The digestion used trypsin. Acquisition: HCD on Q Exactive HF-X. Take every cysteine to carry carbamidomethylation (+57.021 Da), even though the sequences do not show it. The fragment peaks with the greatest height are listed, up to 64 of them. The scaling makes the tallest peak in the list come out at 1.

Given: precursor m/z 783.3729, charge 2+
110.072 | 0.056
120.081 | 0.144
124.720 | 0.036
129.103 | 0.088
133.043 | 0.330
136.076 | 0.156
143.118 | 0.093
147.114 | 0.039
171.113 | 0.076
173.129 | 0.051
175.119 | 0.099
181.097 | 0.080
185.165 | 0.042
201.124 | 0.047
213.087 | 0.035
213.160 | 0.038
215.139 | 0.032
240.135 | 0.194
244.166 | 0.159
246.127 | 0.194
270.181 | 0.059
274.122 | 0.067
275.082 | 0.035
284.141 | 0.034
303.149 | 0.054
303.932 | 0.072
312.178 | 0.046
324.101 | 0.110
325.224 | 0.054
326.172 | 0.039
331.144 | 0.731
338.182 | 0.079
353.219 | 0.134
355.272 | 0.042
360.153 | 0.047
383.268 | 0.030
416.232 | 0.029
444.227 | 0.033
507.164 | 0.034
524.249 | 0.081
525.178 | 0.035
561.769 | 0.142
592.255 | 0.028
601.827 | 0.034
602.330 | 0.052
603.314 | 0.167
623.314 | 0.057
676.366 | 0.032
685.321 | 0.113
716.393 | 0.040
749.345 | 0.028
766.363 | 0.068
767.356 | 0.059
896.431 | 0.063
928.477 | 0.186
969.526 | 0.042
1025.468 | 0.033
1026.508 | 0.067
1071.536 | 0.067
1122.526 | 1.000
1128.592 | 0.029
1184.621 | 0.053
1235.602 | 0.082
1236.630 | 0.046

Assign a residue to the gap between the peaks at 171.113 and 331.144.
The two peaks differ by 160.031; this matches cysteine (C) with carbamidomethylation, residue mass 160.031.

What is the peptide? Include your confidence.
GICIPECIVGEYR
Match probability: 0.90

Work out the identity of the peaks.
175.119	y1
338.182	y2
524.249	y4
623.314	y5
896.431	y7
1025.468	y8
1122.526	y9
561.769	y9^2
1235.602	y10
171.113	b2
331.144	b3
444.227	b4
143.118	a2
303.149	a3
416.232	a4
185.165	internal-IV-28
213.160	internal-IV
246.127	internal-IC-28
270.181	internal-IVG
274.122	internal-IC
133.043	imm C(cam)
136.076	imm Y

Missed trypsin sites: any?
No, none.

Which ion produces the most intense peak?
m/z 1122.526 corresponds to y9, i.e. the last 9 residues (PECIVGEYR), charge 1+.